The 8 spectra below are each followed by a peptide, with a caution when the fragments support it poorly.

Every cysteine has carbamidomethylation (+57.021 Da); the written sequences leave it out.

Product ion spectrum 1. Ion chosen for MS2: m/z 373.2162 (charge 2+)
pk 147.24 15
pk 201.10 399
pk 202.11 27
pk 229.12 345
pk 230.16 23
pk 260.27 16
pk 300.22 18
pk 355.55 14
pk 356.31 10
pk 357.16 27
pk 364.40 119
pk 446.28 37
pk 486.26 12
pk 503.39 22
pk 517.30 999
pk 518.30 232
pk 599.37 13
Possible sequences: unidentified

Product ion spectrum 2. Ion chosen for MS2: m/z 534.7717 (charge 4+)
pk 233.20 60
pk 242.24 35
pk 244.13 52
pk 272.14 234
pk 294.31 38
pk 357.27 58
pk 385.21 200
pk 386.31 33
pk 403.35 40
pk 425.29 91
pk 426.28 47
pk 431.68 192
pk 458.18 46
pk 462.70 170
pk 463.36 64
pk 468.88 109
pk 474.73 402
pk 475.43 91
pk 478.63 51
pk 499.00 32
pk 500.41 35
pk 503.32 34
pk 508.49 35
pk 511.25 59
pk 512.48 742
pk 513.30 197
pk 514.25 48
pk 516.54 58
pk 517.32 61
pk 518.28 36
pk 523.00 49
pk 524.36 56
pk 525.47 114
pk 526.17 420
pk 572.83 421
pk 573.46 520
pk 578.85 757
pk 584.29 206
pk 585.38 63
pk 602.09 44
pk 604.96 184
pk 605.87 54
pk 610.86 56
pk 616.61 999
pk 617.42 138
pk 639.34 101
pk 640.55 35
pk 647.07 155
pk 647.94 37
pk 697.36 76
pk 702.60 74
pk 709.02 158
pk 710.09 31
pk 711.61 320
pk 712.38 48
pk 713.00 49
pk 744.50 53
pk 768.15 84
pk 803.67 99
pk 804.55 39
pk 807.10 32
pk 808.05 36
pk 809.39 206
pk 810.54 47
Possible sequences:
- ECLQALEFLHENQVIHR (high)
Ions assigned: 272.14 -> b2-H2O; 385.21 -> b3-H2O; 386.31 -> b3-H2O isotope; 425.29 -> y3; 431.68 -> y10+++; 474.73 -> y11+++; 512.48 -> y12+++; 524.36 -> y4; 573.46 -> y9++; 578.85 -> y14+++; 584.29 -> b5-H2O; 585.38 -> b5-H2O isotope; 616.61 -> y15+++; 647.07 -> y10++; 697.36 -> b6-H2O; 711.61 -> y11++; 768.15 -> y12++; 803.67 -> y13++

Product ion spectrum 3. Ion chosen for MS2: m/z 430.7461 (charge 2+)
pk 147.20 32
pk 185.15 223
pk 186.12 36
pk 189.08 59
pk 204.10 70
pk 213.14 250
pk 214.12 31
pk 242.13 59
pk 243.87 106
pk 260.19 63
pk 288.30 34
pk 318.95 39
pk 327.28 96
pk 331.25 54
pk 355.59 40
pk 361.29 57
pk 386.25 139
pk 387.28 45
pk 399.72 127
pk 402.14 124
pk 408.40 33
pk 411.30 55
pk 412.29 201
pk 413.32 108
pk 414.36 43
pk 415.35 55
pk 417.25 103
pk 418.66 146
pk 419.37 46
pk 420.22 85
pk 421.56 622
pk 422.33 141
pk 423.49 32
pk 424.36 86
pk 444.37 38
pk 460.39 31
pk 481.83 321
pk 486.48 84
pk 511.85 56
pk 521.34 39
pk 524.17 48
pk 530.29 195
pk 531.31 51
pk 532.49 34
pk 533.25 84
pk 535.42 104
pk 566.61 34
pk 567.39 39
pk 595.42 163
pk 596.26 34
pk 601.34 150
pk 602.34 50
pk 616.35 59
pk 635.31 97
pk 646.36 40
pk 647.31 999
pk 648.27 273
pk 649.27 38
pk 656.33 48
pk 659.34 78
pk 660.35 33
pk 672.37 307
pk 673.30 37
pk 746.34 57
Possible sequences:
- TSAALEIR (medium)
Ions assigned: 189.08 -> b2; 242.13 -> b3-H2O; 260.19 -> b3; 288.30 -> y2; 331.25 -> b4; 417.25 -> y3; 421.56 -> precursor-H2O++; 444.37 -> b5; 530.29 -> y4; 531.31 -> y4 isotope; 601.34 -> y5; 602.34 -> y5 isotope; 672.37 -> y6; 673.30 -> y6 isotope

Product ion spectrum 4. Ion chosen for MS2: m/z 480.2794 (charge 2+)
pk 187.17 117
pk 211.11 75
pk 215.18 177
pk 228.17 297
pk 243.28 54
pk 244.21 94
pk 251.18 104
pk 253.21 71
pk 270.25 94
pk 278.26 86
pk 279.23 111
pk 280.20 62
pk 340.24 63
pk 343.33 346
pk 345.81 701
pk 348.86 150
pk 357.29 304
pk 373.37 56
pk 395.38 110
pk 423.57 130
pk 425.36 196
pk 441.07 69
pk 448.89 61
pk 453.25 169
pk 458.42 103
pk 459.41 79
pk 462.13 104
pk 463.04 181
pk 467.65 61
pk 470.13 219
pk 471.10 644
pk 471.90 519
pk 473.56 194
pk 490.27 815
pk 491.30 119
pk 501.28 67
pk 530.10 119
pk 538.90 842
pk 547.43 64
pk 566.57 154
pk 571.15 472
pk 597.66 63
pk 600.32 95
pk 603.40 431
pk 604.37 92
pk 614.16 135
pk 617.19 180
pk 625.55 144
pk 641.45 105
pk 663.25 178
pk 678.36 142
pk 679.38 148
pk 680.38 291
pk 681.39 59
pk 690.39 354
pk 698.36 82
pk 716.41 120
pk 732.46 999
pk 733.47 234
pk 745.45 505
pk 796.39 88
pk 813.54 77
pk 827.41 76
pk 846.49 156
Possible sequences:
- LNEIFPVK (fairly high)
Ions assigned: 211.11 -> b2-NH3; 228.17 -> b2; 340.24 -> b3-NH3; 343.33 -> y3; 357.29 -> b3; 453.25 -> b4-NH3; 470.13 -> b4; 471.10 -> precursor-H2O++; 490.27 -> y4; 491.30 -> y4 isotope; 600.32 -> b5-NH3; 603.40 -> y5; 604.37 -> y5 isotope; 732.46 -> y6; 733.47 -> y6 isotope; 796.39 -> b7-NH3; 813.54 -> b7; 846.49 -> y7

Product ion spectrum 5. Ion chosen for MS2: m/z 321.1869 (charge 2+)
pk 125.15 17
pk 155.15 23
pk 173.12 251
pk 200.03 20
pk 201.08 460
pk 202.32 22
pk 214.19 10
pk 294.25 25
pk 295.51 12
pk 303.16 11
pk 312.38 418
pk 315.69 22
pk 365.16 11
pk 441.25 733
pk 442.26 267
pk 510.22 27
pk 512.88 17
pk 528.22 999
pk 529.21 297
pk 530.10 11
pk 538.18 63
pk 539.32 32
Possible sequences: no confident match

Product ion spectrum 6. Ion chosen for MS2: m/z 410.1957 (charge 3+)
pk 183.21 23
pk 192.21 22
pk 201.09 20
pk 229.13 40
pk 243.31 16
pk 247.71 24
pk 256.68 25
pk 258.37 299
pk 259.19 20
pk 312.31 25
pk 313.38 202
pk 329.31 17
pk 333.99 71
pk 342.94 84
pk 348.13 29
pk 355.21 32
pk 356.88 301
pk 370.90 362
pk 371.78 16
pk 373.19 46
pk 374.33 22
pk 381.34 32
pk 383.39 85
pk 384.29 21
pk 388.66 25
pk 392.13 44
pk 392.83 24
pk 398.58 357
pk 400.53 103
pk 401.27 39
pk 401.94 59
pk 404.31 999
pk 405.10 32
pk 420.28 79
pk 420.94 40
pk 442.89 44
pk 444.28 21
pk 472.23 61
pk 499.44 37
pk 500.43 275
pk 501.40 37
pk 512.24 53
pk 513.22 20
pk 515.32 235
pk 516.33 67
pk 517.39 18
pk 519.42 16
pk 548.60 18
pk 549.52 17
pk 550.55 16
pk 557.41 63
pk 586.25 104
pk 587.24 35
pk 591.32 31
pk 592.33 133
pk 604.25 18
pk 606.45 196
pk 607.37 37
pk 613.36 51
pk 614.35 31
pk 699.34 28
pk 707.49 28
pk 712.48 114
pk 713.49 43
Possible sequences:
- QTCVDLEAHR (high)
Ions assigned: 312.31 -> y2; 313.38 -> y5++; 370.90 -> y6++; 383.39 -> y3; 384.29 -> y3 isotope; 404.31 -> precursor-H2O+++; 420.28 -> y7++; 500.43 -> y8++; 512.24 -> y4; 513.22 -> y4 isotope; 586.25 -> b5-H2O; 587.24 -> b5-H2O isotope; 604.25 -> b5

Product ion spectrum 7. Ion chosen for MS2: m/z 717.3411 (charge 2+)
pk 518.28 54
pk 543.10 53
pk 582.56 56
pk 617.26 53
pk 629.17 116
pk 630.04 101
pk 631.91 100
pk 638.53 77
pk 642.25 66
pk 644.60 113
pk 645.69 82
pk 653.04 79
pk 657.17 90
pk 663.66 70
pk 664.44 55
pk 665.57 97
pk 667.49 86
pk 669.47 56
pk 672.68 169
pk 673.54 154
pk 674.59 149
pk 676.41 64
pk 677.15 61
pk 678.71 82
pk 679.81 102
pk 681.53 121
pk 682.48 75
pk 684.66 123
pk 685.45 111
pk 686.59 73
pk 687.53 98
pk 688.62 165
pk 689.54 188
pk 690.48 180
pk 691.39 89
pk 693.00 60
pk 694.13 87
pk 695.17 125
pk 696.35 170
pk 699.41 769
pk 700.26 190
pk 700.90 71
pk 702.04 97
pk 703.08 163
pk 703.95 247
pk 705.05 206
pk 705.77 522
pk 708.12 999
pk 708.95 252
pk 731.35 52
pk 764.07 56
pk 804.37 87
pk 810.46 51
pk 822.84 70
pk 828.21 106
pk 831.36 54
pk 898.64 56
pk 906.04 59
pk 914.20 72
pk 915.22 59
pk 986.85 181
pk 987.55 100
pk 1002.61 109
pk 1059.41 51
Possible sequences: no confident match

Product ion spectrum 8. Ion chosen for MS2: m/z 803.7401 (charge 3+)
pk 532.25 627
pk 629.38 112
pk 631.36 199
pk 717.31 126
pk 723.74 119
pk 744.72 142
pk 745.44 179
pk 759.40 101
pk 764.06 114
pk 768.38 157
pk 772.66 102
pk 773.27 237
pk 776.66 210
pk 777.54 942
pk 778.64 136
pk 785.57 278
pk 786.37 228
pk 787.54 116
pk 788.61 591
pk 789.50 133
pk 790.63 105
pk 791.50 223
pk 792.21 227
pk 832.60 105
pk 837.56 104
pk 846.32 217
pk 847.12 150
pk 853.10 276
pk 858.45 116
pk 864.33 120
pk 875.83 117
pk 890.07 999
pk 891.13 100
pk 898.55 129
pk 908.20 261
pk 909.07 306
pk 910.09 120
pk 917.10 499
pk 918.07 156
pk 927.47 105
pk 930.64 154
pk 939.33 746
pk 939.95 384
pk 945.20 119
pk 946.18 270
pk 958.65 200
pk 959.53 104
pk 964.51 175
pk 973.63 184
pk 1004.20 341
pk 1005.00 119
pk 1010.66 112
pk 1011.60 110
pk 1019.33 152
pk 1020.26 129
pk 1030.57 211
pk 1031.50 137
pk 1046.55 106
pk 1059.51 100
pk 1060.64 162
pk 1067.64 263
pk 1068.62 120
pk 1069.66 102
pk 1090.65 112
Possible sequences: no confident match

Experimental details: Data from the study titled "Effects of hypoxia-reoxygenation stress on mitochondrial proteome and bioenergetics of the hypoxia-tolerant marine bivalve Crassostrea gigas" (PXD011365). Sample from Magallana gigas. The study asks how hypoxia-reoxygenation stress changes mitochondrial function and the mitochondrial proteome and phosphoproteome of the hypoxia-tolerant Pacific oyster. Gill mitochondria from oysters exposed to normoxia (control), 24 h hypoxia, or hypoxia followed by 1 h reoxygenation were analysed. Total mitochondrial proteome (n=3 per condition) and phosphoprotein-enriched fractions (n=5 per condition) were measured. Proteins were digested with trypsin. The fragment scans are low resolution (about ±0.5 m/z).